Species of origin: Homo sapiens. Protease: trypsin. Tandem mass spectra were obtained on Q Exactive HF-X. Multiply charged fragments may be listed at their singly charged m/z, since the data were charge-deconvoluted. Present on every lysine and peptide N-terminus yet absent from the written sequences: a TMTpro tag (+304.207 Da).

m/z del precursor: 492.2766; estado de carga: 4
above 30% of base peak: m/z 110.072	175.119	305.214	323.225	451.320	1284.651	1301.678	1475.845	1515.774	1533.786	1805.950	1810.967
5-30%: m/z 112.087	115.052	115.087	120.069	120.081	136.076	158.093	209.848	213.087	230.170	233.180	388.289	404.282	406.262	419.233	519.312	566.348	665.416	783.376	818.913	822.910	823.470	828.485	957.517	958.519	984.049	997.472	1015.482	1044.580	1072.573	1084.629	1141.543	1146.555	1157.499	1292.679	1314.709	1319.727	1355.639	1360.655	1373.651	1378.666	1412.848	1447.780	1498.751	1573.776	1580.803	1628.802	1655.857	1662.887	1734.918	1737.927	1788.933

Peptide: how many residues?
11 residues.

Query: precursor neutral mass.
1965.077 Da, calculated as (m/z − 1.00728) × 4.

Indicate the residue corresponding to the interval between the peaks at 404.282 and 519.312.
Observed difference: 115.030. Matching residue: aspartate (D). Residue mass: 115.027.

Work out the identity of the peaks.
{"imm. R-NH3": 112.087, "tag ion": 305.214, "b_1": 404.282, "y_1": 451.320, "b_2": 519.312, "y_2": 566.348, "y_3": 665.416, "b_6-NH3": 1072.573, "b_8-NH3": 1284.651, "b_8": 1301.678, "y_9": 1447.780, "b_10-NH3": 1498.751, "b_10": 1515.774}

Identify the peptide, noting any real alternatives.
  VDREERPDVDK (0.98)

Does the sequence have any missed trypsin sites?
Count: 1. Location: after R3.

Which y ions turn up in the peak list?
y1, y2, y3 and y9.